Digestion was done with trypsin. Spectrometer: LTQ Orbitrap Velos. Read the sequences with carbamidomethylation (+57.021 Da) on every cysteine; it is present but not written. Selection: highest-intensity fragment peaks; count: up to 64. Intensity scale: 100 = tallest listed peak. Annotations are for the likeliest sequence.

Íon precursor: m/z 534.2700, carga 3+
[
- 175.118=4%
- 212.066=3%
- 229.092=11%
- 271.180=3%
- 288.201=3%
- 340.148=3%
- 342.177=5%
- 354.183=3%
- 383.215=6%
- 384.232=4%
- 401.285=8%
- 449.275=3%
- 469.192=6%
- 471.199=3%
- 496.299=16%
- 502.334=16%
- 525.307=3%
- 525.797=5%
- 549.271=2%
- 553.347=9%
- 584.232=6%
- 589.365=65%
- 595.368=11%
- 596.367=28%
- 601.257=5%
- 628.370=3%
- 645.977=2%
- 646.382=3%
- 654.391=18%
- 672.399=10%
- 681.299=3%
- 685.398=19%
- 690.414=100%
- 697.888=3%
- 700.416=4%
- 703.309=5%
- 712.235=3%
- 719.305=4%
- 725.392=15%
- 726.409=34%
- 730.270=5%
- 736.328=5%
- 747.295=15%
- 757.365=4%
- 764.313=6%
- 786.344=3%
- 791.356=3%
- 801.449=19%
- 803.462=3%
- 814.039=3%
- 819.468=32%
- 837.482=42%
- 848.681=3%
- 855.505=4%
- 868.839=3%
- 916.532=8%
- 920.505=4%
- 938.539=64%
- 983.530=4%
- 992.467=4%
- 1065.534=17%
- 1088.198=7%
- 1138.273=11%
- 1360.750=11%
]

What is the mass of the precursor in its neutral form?
Mass (neutral) 1599.788 Da, computed as (m/z − 1.00728) × 3.

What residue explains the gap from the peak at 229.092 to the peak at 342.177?
A gap of 113.085 fits leucine or isoleucine (L/I), residue mass 113.084.

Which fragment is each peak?
175.118 -> y1 +R; 288.201 -> y2 +L; 401.285 -> y3 +L; 502.334 -> y4 +T; 589.365 -> y5 +S; 690.414 -> y6 +T; 837.482 -> y7 +F; 229.092 -> b2 +NN; 342.177 -> b3 +I; 601.257 -> b6 +GSD; 764.313 -> b7 +Y; 271.180 -> y2-NH3; 672.399 -> y6-H2O; 819.468 -> y7-H2O; 983.530 -> y8-NH3; 212.066 -> b2-NH3; 584.232 -> b6-NH3; 747.295 -> b7-NH3; 736.328 -> a7

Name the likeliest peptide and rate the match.
1. NNIGSDYFTSTLLR | 0.99

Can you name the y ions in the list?
y1, y2, y3, y4, y5, y6 and y7.